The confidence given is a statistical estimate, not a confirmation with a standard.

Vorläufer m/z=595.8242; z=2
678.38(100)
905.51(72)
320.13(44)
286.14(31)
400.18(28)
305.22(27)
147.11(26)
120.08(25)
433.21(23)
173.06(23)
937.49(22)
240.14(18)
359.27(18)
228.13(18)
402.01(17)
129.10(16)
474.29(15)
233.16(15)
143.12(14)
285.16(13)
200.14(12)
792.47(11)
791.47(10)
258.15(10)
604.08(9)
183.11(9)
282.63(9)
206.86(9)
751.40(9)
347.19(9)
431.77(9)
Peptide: NGIDIGFDLVK (high, 99%)
PTMs: none
Calculated mass: 1189.6343 Da
Share of listed intensity explained: 52%
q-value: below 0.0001
Measured neutral mass: 1189.634 Da
Order not shown by the fragments: N1-I3, G6-F7, L9-V10
Explained peaks:
678.38(100) y6+
905.51(72) ?
320.13(44) internal GFD
286.14(31) internal GID
400.18(28) b4+
305.22(27) ?
147.11(26) y1+
120.08(25) imm F
433.21(23) internal DIGF
173.06(23) ?
937.49(22) ?
240.14(18) ?
359.27(18) y3+
228.13(18) ?
402.01(17) ?
129.10(16) y1-H2O+
474.29(15) y4+
233.16(15) ?
143.12(14) ?
285.16(13) b3+
200.14(12) ?
792.47(11) ?
791.47(10) y7+
258.15(10) ?
604.08(9) ?
183.11(9) ?
282.63(9) ?
206.86(9) ?
751.40(9) ?
347.19(9) ?
431.77(9) ?

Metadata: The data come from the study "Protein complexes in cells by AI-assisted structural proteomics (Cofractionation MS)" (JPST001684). The sample is from Bacillus subtilis subsp. subtilis str. 168. Conditions of this sample: strain: 168. Digestion enzyme: trypsin. Analysis was carried out on Q Exactive.